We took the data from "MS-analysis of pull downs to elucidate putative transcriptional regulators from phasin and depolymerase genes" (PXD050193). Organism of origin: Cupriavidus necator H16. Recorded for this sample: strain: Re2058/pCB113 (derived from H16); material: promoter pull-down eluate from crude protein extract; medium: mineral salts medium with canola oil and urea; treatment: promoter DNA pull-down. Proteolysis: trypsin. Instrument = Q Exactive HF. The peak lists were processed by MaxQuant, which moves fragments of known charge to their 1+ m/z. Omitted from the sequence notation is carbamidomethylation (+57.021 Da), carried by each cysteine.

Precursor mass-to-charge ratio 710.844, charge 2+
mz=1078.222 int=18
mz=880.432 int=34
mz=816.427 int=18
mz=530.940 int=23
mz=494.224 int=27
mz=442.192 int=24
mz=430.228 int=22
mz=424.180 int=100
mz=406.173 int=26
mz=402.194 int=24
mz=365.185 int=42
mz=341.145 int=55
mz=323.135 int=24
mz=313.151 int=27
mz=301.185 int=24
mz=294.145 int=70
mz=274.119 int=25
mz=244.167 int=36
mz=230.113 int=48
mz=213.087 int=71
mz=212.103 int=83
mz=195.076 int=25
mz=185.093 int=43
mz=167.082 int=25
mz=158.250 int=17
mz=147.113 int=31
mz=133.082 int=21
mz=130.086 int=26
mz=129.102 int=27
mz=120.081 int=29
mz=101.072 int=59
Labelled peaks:
  147.11 y_1
  294.15 y_2
  365.19 y_3
  494.22 y_4
  880.43 y_7
  213.09 b_2
  341.15 b_3
  442.19 b_4
  129.10 y_1-H2O
  130.09 y_1-NH3
  301.19 y_3-CH4SO
  430.23 y_4-CH4SO
  816.43 y_7-CH4SO
  195.08 b_2-H2O
  323.14 b_3-H2O
  424.18 b_4-H2O
  185.09 a_2
  313.15 a_3
  212.10 int. QT-H2O
  230.11 int. QT
  274.12 int. CI
  101.07 imm. Q
Candidates:
1. (+26)-EGQTVCIIEAM(ox)K - strong
Modifications: an acetaldehyde adduct on the N-terminus and oxidation on M11; Monoisotopic mass: 1419.6738 Da; Cleavages seen: 8 of 11; From protein: Biotin carboxyl carrier protein of acetyl-CoA carboxylase (accB, Q0K6X5); Precursor neutral mass: 1419.673 Da; Stretches of unproven order: E1-G2, C6-I8